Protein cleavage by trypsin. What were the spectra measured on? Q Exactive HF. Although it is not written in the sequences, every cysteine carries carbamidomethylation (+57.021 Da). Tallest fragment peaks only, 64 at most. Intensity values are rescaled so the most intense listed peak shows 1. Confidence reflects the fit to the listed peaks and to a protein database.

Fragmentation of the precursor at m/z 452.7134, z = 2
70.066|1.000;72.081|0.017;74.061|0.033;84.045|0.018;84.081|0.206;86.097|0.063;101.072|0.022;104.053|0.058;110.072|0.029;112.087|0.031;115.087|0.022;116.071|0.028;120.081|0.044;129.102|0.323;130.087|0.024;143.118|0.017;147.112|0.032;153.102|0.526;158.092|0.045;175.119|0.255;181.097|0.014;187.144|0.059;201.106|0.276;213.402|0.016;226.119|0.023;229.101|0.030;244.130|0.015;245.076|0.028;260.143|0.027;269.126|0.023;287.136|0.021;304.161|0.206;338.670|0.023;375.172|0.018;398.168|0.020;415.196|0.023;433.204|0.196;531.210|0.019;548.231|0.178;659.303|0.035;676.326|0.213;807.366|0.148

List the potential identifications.
1. PMKDEER - 0.99

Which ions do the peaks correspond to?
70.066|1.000 imm. P;72.081|0.017 none;74.061|0.033 none;84.045|0.018 imm. E-H2O;84.081|0.206 imm. K-NH3;86.097|0.063 none;101.072|0.022 none;104.053|0.058 imm. M;110.072|0.029 none;112.087|0.031 imm. R-NH3;115.087|0.022 none;116.071|0.028 none;120.081|0.044 none;129.102|0.323 none;130.087|0.024 none;143.118|0.017 none;147.112|0.032 none;153.102|0.526 none;158.092|0.045 y1-NH3;175.119|0.255 y1;181.097|0.014 none;187.144|0.059 none;201.106|0.276 a2;213.402|0.016 none;226.119|0.023 none;229.101|0.030 b2;244.130|0.015 int KD;245.076|0.028 int DE;260.143|0.027 int MK;269.126|0.023 none;287.136|0.021 y2-NH3;304.161|0.206 y2;338.670|0.023 y5++;375.172|0.018 int MKD;398.168|0.020 none;415.196|0.023 y3-H2O;433.204|0.196 y3;531.210|0.019 y4-NH3;548.231|0.178 y4;659.303|0.035 y5-NH3;676.326|0.213 y5;807.366|0.148 y6